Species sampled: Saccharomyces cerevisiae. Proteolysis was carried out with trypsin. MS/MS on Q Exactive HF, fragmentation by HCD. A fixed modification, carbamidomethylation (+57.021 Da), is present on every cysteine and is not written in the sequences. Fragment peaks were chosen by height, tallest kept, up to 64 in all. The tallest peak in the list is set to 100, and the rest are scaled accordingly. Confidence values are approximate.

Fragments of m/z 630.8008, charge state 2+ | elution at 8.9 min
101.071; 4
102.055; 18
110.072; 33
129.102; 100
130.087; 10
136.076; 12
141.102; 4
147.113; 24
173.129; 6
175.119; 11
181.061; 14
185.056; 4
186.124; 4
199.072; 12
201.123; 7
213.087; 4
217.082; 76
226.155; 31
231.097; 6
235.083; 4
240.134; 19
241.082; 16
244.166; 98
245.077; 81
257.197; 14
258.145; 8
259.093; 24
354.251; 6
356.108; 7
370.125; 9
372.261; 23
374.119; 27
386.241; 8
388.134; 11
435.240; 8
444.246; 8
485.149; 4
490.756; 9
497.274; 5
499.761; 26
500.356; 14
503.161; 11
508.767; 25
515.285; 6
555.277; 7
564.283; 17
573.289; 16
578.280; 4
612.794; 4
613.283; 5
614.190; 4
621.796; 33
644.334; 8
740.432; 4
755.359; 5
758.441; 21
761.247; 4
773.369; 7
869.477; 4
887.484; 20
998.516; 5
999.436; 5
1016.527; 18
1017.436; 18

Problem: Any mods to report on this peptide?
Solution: No.

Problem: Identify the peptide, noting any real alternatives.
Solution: DEEEEEKKPK
Confidence in the match: 0.99

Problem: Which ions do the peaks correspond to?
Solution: 102.06 (imm(E)), 129.10 (y1-H2O), 130.09 (y1-NH3), 147.11 (y1), 217.08 (a2), 226.16 (y2-H2O), 231.10 (int EE-CO), 240.13 (int EK-H2O), 241.08 (int EE-H2O), 244.17 (y2), 245.08 (b2), 257.20 (int KK), 258.15 (int EK), 259.09 (int EE), 354.25 (y3-H2O), 356.11 (b3-H2O), 370.13 (int EEE-H2O), 372.26 (y3), 374.12 (b3), 386.24 (int EKK), 388.13 (int EEE), 435.24 (y7-H2O++), 444.25 (y7++), 485.15 (b4-H2O), 499.76 (y8-H2O++), 500.36 (y4), 503.16 (b4), 508.77 (y8++), 515.29 (int EEKK), 564.28 (y9-H2O++), 573.29 (y9++), 614.19 (b5-H2O), 621.80 (precursor-H2O++), 740.43 (y6-H2O), 758.44 (y6), 761.25 (b6), 869.48 (y7-H2O), 887.48 (y7), 998.52 (y8-H2O), 999.44 (b8-H2O), 1016.53 (y8), 1017.44 (b8)

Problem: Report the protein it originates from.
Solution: ATP-dependent molecular chaperone HSC82 (HSC82, P15108), residues 243 to 252.

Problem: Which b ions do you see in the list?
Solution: b2, b3, b4, b6 and b8.

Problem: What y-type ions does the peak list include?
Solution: y1, y2, y3, y4, y6, y7, y8 and y9.

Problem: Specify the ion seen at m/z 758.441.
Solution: The ion at m/z 758.441 is y6, corresponding to the last 6 residues (EEKKPK), charge 1+.